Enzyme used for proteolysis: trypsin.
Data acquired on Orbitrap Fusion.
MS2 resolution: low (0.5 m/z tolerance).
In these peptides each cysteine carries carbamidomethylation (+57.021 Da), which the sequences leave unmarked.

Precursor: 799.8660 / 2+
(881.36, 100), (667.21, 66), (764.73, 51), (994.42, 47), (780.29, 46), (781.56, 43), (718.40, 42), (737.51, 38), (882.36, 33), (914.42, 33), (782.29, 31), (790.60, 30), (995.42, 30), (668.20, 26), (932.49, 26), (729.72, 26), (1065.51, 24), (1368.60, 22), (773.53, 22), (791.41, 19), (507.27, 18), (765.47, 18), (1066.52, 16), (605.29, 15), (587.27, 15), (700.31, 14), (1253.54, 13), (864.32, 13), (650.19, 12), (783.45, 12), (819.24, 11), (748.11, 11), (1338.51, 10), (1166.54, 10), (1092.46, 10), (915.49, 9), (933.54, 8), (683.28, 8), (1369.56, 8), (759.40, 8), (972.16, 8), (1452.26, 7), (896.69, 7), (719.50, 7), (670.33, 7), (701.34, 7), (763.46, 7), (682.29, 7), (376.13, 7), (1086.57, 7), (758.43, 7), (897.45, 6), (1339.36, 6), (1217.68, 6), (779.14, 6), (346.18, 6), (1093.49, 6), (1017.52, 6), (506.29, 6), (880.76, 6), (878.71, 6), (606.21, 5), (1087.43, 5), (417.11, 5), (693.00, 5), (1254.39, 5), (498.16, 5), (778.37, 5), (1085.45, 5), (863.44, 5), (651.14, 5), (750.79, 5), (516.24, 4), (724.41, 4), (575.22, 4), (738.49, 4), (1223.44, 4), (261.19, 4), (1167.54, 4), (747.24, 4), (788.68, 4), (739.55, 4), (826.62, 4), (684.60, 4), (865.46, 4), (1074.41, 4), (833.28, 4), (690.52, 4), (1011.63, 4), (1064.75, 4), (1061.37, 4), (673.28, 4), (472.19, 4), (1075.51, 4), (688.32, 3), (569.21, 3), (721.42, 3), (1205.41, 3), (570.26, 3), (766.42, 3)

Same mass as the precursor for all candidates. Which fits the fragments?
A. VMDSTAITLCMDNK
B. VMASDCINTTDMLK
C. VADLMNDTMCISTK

Answer: A
b and y ions with a match: 23 for A, 8 for B and 4 for C.

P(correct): 99%
Peak assignments:
  261.19 y2
  376.13 y3
  507.27 y4
  667.21 y5
  780.29 y6
  881.36 y7
  994.42 y8
  1065.51 y9
  1166.54 y10
  1253.54 y11
  1368.60 y12
  346.18 b3
  605.29 b6
  718.40 b7
  819.24 b8
  932.49 b9
  1092.46 b10
  1338.51 b12
  650.19 y5-NH3
  863.44 y7-H2O
  864.32 y7-NH3
  516.24 b5-H2O
  587.27 b6-H2O
  700.31 b7-H2O
  914.42 b9-H2O
  1074.41 b10-H2O
  506.29 a5
  606.21 b6 iso1
  651.14 y5-NH3 iso1
  668.20 y5 iso1
  701.34 b7-H2O iso1
  719.50 b7 iso1
  865.46 y7-NH3 iso1
  882.36 y7 iso1
  915.49 b9-H2O iso1
  933.54 b9 iso1
  995.42 y8 iso1
  1066.52 y9 iso1
  1093.49 b10 iso1
  1167.54 y10 iso1
  1254.39 y11 iso1
  1339.36 b12 iso1
  1369.56 y12 iso1